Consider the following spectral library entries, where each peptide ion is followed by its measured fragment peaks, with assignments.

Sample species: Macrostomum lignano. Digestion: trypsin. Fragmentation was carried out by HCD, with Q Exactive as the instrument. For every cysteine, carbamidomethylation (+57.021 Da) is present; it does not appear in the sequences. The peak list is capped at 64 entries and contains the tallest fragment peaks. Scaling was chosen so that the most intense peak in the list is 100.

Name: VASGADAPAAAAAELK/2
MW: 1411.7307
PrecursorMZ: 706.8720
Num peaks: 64
101.07 14
110.07 25
115.09 10
120.08 19
129.07 13
129.10 57 y1-H2O
130.09 9 y1-NH3
136.08 41
141.10 11
143.12 54 a2
145.06 15
147.11 15 y1
155.08 9
159.08 15
169.10 17
169.13 14
171.08 13
171.11 61 b2
175.12 18
186.09 9
189.09 9
197.13 19
198.09 18 int(ASG-H2O)
201.09 9
211.40 36
211.42 9
216.10 30 int(ASG)
217.08 9
217.12 9
226.12 12
240.13 20 b3-H2O
242.11 10
242.15 14
244.09 21 int(GAD)
255.15 13
258.15 17 b3
260.20 18 y2
263.14 14
287.13 18 int(ASGA)
297.16 13 b4-H2O
298.14 15
311.17 19 int(APAA)
313.11 15
315.17 16 b4
331.12 32 int(SGAD)
341.18 11
368.19 10 b5-H2O
382.21 17 int(PAAAA)
384.15 20
402.16 18
421.24 10 y9^2
453.25 17 int(PAAAAA)
455.19 10
460.28 18 y4
483.22 9 b6-H2O
531.32 13 y5
582.29 21
602.35 16 y6
673.39 14 y7
695.37 12
744.42 9 y8
841.48 100 y9
912.52 26 y10
1027.54 21 y11
Assignment confidence: 0.99